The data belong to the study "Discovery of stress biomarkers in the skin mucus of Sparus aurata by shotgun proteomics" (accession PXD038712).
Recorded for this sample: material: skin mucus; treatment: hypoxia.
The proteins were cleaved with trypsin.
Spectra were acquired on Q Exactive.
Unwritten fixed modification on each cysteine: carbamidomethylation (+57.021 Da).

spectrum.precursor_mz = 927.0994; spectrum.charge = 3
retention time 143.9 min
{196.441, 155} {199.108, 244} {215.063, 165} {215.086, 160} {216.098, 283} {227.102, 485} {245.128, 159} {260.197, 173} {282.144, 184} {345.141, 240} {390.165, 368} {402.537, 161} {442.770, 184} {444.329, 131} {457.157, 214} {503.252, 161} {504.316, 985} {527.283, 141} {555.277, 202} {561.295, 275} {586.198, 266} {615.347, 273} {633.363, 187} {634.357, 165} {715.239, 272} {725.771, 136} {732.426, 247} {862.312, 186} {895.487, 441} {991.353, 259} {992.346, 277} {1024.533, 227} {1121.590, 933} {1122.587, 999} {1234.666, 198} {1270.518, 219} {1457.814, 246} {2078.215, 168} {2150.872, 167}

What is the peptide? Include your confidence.
SQEPLPEDDEEFELPEYVEPFLK
Match confidence: 99%

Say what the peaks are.
y2 at 260.197; y4 at 504.316; y5 at 633.363; y6 at 732.426; y7 at 895.487; y8 at 1024.533; y9 at 1121.590; y9++ at 561.295; y10 at 1234.666; b2 at 216.098; b3 at 345.141; b5 at 555.277; y5-H2O at 615.347; a5 at 527.283; internal EP-CO at 199.108; internal EP at 227.102; internal PF at 245.128; internal PEY at 390.165; internal PEDD at 457.157; internal LPEY at 503.252; internal PEDDE at 586.198; internal PEDDEE at 715.239; y9 isotope at 1122.587

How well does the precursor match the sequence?
The computed m/z is 927.1006; the error is therefore -1.3 ppm.

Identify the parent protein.
Pre-mRNA-processing-splicing factor 8 (PRPF8, A0A671XKY5), residues 370 to 392.

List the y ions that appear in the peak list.
y2, y4, y5, y6, y7, y8, y9 and y10.

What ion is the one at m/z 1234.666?
m/z 1234.666 corresponds to y10, i.e. the last 10 residues (LPEYVEPFLK), charge 1+.